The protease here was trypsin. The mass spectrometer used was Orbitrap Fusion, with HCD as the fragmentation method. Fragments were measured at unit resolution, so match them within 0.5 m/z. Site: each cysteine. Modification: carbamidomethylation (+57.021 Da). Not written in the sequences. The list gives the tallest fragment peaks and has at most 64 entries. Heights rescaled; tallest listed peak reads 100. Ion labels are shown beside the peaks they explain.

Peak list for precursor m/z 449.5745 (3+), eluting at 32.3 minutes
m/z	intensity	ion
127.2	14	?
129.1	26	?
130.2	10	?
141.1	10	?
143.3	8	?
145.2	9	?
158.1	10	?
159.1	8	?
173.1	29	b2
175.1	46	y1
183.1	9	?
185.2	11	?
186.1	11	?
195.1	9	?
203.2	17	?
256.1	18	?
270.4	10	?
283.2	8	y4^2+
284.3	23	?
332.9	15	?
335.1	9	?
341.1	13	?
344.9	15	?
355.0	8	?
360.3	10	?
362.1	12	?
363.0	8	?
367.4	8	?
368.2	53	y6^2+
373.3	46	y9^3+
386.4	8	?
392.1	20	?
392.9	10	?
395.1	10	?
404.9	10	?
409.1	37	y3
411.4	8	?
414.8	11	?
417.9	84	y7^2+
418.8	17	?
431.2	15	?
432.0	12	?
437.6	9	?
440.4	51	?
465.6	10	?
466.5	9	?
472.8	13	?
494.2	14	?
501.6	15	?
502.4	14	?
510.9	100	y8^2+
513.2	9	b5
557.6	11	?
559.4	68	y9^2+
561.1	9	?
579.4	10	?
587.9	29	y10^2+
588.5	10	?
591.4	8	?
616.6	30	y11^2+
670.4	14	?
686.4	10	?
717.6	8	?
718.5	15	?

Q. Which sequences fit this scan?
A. DGGPWVAVRPHR
Confidence: 99%
Alternatives: nothing close

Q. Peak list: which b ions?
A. b2 and b5.

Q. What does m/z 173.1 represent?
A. m/z 173.1 is assigned as b2, that is, the first 2 residues (DG), charge 1+.